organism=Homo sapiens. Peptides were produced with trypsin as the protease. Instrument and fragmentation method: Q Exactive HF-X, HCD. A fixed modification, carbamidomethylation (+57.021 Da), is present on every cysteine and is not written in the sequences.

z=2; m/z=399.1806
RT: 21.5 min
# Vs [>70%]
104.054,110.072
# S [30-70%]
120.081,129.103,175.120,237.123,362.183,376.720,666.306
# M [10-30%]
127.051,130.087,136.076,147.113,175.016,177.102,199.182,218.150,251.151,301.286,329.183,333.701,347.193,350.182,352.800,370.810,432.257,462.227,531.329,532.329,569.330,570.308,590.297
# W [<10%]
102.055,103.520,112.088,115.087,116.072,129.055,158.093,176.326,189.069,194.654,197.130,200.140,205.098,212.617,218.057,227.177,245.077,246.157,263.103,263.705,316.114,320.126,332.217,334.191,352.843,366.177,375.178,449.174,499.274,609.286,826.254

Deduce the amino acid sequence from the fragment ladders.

Given a precursor m/z of 399.1806 and a charge of 2+, the neutral mass equals 796.347 Da.

y ladder from the C-terminus, baseline water + proton = 19.018:
y1 147.113: +128.095 = K
y2 218.150: +71.037 = A
y3 347.193: +129.043 = E
y4 462.227: +115.034 = D
y5 609.286: +147.059 = F
y6 666.306: +57.020 = G
Whole peptide (MH+) minus the last y ion: 131.05 = M

The matching peptide is MGFDEAK; 796.343 Da is its calculated mass.

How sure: confident
Peak annotations: 104.054 Imm-M; 666.306 y6; 120.081 Imm-F; 129.103 y1-H2O; 218.150 y2; 130.087 y1-NH3; 147.113 y1; 347.193 y3; 462.227 y4; 329.183 y3-H2O; 102.055 Imm-E; 609.286 y5; 189.069 b2; 316.114 internal-DEA; 320.126 internal-GFD; 200.140 y2-H2O